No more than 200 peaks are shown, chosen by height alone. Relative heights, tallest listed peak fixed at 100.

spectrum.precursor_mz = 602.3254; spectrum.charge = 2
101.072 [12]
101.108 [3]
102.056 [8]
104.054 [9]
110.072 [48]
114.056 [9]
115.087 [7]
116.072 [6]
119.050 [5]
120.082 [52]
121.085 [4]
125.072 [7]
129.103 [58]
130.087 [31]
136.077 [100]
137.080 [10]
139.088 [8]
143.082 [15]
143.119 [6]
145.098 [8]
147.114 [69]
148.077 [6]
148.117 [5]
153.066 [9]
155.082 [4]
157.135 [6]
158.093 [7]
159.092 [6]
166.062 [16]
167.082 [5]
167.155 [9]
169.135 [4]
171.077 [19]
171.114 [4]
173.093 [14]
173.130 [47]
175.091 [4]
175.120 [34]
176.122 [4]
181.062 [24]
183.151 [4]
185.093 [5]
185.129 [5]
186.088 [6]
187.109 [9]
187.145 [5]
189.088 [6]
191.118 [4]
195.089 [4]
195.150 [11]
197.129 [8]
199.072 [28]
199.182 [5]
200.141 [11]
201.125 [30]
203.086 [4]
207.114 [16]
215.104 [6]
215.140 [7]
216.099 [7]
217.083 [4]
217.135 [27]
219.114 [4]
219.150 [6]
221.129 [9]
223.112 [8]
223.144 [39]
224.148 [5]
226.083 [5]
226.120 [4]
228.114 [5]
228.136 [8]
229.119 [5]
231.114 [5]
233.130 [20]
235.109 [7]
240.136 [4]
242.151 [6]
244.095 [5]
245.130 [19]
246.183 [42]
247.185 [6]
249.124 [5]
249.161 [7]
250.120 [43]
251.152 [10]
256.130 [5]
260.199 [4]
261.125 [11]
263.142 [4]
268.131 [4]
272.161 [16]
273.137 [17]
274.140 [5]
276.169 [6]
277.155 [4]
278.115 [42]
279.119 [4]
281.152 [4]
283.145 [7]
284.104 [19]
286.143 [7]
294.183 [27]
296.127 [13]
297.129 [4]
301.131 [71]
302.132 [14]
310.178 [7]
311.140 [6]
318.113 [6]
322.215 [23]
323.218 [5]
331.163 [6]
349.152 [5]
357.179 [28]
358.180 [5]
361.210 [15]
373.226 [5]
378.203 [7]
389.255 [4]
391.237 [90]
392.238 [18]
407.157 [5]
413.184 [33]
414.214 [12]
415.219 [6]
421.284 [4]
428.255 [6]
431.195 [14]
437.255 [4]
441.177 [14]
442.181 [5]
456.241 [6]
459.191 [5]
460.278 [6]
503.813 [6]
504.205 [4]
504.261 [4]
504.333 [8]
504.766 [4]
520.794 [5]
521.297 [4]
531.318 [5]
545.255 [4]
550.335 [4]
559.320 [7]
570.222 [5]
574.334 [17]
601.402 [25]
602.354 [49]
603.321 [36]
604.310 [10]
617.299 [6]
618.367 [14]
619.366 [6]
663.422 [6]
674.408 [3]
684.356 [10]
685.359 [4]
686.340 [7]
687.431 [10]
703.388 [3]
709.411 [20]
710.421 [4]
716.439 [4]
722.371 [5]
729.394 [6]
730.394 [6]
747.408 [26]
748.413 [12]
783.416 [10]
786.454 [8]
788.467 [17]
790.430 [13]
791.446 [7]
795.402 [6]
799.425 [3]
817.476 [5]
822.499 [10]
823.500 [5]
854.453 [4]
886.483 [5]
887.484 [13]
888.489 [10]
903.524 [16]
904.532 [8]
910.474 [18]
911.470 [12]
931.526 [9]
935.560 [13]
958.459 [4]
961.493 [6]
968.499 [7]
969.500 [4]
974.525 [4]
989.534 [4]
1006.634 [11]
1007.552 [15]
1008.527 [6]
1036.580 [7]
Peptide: YHLSTAAVDVK
Match probability: 0.99
Modified residues: none
Calculated monoisotopic mass: 1202.6295 Da
Precursor error: +5.6 ppm
Matched intensity: 26%
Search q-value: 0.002
Source protein: Mitochondrial outer membrane protein porin (POR1, P83781)
Position in protein: 22-32
Taxon: Candida albicans
Measured neutral mass: 1202.636 Da
Peptide ends: one end was not made by the enzyme
Fragment annotation: 136.077 -> imm(Y) | 301.131 -> b2 | 147.114 -> y1 | 129.103 -> y1-H2O | 110.072 -> imm(H) | 246.183 -> y2 | 130.087 -> y1-NH3 | 357.179 -> int. AAVD | 273.137 -> a2 | 903.524 -> y9 | 361.210 -> y3 | 302.132 -> b2 iso1 | 790.430 -> y8 | 414.214 -> b3 | 137.080 -> imm(Y) iso1 | 904.532 -> y9 iso1 | 286.143 -> int. AVD | 415.219 -> b3 iso1 | 247.185 -> y2 iso1 | 460.278 -> y4 | 242.151 -> int. AAV | 331.163 -> int. STAA | 274.140 -> a2 iso1 | 886.483 -> y9-NH3 | 520.794 -> y10^2 | 531.318 -> y5 | 148.117 -> y1 iso1 | 358.180 -> int. AAVD iso1 | 521.297 -> y10^2 iso1 | 958.459 -> b9 | 101.108 -> imm(K)

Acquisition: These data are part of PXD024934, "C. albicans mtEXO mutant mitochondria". The analysed material came from Candida albicans. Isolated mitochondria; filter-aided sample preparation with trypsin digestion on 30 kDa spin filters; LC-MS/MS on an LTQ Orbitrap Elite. Protein cleavage by trypsin. Which instrument and fragmentation? LTQ Orbitrap Elite and HCD.